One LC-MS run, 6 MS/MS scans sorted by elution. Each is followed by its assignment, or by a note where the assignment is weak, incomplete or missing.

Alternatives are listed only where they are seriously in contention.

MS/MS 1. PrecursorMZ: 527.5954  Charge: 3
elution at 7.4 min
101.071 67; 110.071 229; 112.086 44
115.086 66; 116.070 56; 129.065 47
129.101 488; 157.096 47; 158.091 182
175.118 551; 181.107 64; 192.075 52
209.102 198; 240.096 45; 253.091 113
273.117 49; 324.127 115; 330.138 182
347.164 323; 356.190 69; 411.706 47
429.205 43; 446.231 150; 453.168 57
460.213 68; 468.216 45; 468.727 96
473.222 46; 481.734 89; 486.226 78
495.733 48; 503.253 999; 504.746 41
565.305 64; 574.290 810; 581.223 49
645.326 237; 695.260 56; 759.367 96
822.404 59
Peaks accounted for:
* 175.12 = y1 +R
* 347.16 = y3 +GD
* 446.23 = y4 +V
* 503.25 = y5 +G
* 574.29 = y6 +A
* 645.33 = y7 +A
* 759.37 = y8 +N
* 565.31 = b5
* 822.40 = b7 +EQ
* 411.71 = b7²⁺
* 468.73 = b8²⁺ +N
* 158.09 = y1-NH3
* 273.12 = y2-NH3
* 330.14 = y3-NH3
* 429.21 = y4-NH3
* 486.23 = y5-NH3
* 460.21 = b8-NH3²⁺
* 495.73 = b9-NH3²⁺
* 129.07 = int AG
* 129.10 = int GV-CO
* 157.10 = int GV
* 181.11 = int AH-CO
* 209.10 = int AH
* 253.09 = int HD
* 324.13 = int AHD
* 453.17 = int AHDE
* 101.07 = imm Q
* 110.07 = imm H
* 112.09 = imm R-NH3
Likeliest peptide: LKAHDEQNAAGVGDR (0.95)
Modified residues: none
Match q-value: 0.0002
Stretches of unproven order: L1-D5, E6-Q7, G13-D14

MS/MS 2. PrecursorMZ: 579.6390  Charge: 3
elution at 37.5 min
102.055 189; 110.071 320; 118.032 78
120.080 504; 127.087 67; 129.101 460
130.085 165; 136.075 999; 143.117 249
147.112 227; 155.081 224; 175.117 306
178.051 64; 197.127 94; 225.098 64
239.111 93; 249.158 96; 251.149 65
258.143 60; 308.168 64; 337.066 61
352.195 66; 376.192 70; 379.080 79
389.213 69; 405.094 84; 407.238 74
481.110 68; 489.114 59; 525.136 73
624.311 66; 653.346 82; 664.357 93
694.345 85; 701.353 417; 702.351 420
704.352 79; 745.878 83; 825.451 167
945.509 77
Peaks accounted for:
* 147.11 = y1 +K
* 389.21 = y3 +NQ
* 694.35 = y6 +AYA
* 825.45 = b9
* 129.10 = y1-H2O
* 130.09 = y1-NH3
* 258.14 = y2-NH3
* 143.12 = a2
* 102.06 = imm E
* 120.08 = imm F
* 136.08 = imm Y
Likeliest peptide: VAAVREAAGFAAYANQK (0.90)
Modified residues: none
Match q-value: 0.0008
Stretches of unproven order: V1-G9, F10-A11, A12-A14, N15-Q16

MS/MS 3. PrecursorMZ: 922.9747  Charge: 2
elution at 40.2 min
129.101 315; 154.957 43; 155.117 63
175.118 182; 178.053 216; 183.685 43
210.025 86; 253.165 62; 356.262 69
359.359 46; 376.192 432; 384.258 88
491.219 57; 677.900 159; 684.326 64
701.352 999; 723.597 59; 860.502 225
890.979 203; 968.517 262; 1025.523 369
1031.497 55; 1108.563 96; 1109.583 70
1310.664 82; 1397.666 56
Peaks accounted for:
* 175.12 = y1 +R
* 376.19 = y3 +SN
* 491.22 = y4 +D
* 701.35 = y6 +PL
* 968.52 = y9 +PGI
* 1025.52 = y10 +G
* 384.26 = b4
* 1031.50 = b11
* 684.33 = y6-NH3
* 1108.56 = y11-CH4SO
* 1310.66 = y13-CH4SO
* 253.17 = b3-H2O
* 356.26 = a4
* 890.98 = p-CH4SO²⁺
Likeliest peptide: KAALSTTM(+15.99)GPGIPLDSNR (0.90)
Modified residues: oxidation on M8
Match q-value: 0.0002
Stretches of unproven order: K1-L4, S5-M8, P10-G11, P13-L14, S16-N17

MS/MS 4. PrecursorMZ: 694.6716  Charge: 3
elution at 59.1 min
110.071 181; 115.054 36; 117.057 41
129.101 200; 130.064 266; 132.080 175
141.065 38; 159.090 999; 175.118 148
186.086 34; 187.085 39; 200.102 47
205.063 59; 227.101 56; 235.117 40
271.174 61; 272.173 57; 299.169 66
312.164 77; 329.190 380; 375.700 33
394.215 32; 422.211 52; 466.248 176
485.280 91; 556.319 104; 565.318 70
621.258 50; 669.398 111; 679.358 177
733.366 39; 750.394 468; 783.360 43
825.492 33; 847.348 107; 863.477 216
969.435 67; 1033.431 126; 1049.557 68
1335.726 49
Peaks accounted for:
* 175.12 = y1 +R
* 329.19 = y3 +PG
* 466.25 = y4 +H
* 565.32 = y5 +V
* 679.36 = y6 +N
* 750.39 = y7 +A
* 375.70 = y7²⁺
* 863.48 = y8 +I
* 1049.56 = y9 +W
* 205.06 = b2 +M(+15.99)G
* 621.26 = b7
* 847.35 = b9 +PE
* 1033.43 = b10 +W
* 312.16 = y3-NH3
* 733.37 = y7-NH3
* 141.07 = b2-CH4SO
* 783.36 = b9-CH4SO
* 969.44 = b10-CH4SO
* 186.09 = int AN
* 227.10 = int PE
* 235.12 = int HP
* 299.17 = int IAN
* 422.21 = int ANVH
* 110.07 = imm H
* 159.09 = imm W
Likeliest peptide: M(+15.99)GSGKGSPEWWIANVHPGR (0.90)
Modified residues: oxidation on M1
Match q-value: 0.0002
Stretches of unproven order: M1-G2, S3-S7, P8-E9, P17-G18

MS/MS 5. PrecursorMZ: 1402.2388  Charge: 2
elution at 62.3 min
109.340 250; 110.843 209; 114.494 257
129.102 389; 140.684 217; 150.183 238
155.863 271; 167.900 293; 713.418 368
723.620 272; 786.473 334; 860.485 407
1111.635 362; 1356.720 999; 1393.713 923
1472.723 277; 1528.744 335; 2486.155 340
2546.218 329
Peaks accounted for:
* 786.47 = y7
* 1111.64 = y10 +PEV
* 713.42 = b6
* 860.49 = b7 +F
* 1393.71 = p-NH3²⁺
Likeliest peptide: KQIITEFGTKEGDTGSPEVQVALLSR (0.60) or anything else (0.40)

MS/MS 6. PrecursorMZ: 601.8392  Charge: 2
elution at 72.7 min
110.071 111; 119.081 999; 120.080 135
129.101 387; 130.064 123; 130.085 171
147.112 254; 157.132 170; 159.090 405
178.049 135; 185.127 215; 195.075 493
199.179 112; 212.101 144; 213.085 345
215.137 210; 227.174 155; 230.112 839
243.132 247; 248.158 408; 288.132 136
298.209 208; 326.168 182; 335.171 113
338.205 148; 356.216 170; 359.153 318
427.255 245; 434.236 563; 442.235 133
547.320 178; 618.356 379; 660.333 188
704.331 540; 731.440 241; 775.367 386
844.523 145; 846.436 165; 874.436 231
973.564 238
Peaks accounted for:
* 147.11 = y1 +K
* 248.16 = y2 +T
* 434.24 = y3 +W
* 547.32 = y4 +I
* 618.36 = y5 +A
* 731.44 = y6 +I
* 844.52 = y7 +L
* 973.56 = y8 +E
* 230.11 = b2 +TQ
* 359.15 = b3 +E
* 129.10 = y1-H2O
* 130.09 = y1-NH3
* 212.10 = b2-H2O
* 213.09 = b2-NH3
* 157.13 = int IA-CO
* 185.13 = int IA
* 199.18 = int LI-CO
* 215.14 = int EL-CO
* 227.17 = int LI
* 243.13 = int EL
* 288.13 = int WT
* 298.21 = int LIA
* 338.21 = int ELI-H2O
* 356.22 = int ELI
* 427.26 = int ELIA
* 159.09 = imm W
Likeliest peptide: TQELIAIWTK (0.99)
Modified residues: none
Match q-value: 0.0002
Stretches of unproven order: T1-Q2
Probable second peptide in the scan: GRLDFDAVVATPDLMGK, 3+, precursor 602.31. Ions: y3 335.17, b4 442.24, y6 660.33, b6 704.33, b7 775.37, b8 874.44

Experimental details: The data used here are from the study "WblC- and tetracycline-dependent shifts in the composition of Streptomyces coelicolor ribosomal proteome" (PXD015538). This one is from Streptomyces coelicolor A3(2). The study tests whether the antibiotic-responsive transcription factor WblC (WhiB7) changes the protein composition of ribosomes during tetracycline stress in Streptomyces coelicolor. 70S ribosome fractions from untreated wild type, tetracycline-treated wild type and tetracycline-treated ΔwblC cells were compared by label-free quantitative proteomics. Sample conditions: strain: A3(2); material: 70S ribosome fraction; genotype: wild type; treatment: untreated. Proteolytic enzyme: trypsin. Mass spectrometer Q Exactive, fragmentation HCD.